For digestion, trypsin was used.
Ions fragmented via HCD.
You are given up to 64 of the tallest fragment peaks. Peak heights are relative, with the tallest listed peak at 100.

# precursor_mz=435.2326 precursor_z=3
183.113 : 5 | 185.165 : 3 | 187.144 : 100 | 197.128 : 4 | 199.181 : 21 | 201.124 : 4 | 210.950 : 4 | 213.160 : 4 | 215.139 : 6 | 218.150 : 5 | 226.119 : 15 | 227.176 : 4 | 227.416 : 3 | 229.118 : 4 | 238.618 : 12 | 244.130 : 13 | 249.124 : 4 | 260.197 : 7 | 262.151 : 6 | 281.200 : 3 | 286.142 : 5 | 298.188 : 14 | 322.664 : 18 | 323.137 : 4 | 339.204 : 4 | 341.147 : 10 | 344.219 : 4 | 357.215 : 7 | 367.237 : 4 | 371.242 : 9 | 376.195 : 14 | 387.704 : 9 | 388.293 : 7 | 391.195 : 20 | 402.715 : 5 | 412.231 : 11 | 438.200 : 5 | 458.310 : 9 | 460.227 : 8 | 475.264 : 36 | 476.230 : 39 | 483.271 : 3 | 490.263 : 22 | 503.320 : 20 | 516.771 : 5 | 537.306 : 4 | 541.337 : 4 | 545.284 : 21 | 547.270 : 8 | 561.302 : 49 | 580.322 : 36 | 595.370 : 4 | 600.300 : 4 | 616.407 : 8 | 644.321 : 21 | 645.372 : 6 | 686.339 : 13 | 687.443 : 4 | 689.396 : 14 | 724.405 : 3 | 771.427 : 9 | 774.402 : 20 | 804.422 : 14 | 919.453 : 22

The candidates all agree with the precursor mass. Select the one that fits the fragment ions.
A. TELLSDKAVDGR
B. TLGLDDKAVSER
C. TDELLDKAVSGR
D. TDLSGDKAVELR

Choice B (TLGLDDKAVSER). Ion matches (b and y): 2 for A, 11 for B, 0 for C and 0 for D.

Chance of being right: 0.99
Peak identities:
  187.14 a2
  561.30 y5
  919.45 y8
  490.26 y4
  545.28 y10++
  391.20 y3
  804.42 y7
  689.40 y6
  460.23 y8++
  215.14 b2
  402.72 y7++
  516.77 y9++
  286.14 int GLD
  367.24 b4-H2O
  197.13 b2-H2O